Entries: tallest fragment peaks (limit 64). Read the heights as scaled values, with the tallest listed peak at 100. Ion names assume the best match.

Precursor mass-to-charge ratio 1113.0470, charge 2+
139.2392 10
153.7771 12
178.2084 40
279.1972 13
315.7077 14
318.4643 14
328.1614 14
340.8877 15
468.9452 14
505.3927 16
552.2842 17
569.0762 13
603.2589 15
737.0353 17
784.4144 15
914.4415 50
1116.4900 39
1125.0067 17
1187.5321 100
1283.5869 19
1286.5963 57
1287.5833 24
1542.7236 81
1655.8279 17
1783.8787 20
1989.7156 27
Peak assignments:
914.4415 → y8
1116.4900 → y10
1187.5321 → y11
1286.5963 → y12
1542.7236 → y14
1655.8279 → y15
1783.8787 → y16
552.2842 → b5-H2O
328.1614 → internal AQQ
Peptide: ELAQQIQQVASDFGN(+0.98)SAYVR
How sure: more likely than not
Precursor neutral mass: 2224.079 Da

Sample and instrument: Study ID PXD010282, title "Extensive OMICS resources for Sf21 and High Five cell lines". The study's record names Spodoptera frugiperda and Trichoplusia ni. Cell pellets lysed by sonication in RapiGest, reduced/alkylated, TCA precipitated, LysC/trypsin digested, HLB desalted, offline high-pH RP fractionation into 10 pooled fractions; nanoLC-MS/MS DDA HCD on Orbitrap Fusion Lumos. Recorded for this sample: strain: High Five; material: cells; extract: tryptic peptides, high pH reversed-phase prefractionated; method: MaxQuant Andromeda peak list, HCD FTMS. Proteins were subjected to digestion with trypsin. The peak lists were processed by MaxQuant, which moves fragments of known charge to their 1+ m/z.